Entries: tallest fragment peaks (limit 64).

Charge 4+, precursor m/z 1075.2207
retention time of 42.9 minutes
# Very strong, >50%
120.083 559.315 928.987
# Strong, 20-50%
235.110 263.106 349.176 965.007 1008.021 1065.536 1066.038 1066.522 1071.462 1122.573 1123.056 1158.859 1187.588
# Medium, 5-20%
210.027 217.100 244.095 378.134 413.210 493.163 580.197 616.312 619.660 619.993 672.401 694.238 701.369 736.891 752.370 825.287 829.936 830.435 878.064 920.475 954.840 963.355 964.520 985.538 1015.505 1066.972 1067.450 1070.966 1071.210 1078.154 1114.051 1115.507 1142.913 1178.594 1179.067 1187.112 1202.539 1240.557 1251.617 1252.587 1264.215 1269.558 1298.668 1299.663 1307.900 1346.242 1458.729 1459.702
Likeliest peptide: FDDDSNMNQSHFDENEENDSAPTWAAAHHNAQIPISDK 99%
Mass error: +13.6 ppm | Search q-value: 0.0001 | Taxon: Leuconostoc gelidum | Residues whose order the peaks leave open: F1-D2, N8-E16, E17-N18, S20-A21, P22-T23, A26-H29, N30-Q32, P34-I35, D37-K38
Peak identities:
120.08: imm. F
235.11: a2
244.10: EN internal
263.11: b2
349.18: y3
378.13: b3
413.21: PISD internal
493.16: b4
559.32: y5
580.20: b5
619.66: y17+++
619.99: y17+++ isotope
672.40: y6
694.24: b6
701.37: y13++
736.89: y14++
825.29: b7
829.94: y15++
830.44: y15++ isotope
920.48: y17-NH3++
928.99: y17++
954.84: b16-NH3++
963.36: b16++
985.54: y9
1008.02: y19++
1065.54: y20++
1066.04: y20++ isotope
1070.97: parent-NH3++++
1071.21: parent-NH3++++ isotope
1071.46: parent-NH3++++ 2nd isotope
1114.05: y21-NH3++
1346.24: b36+++

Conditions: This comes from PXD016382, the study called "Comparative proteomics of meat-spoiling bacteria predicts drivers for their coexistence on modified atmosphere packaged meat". Protease: trypsin. Instrument and fragmentation method: Q Exactive HF-X, HCD.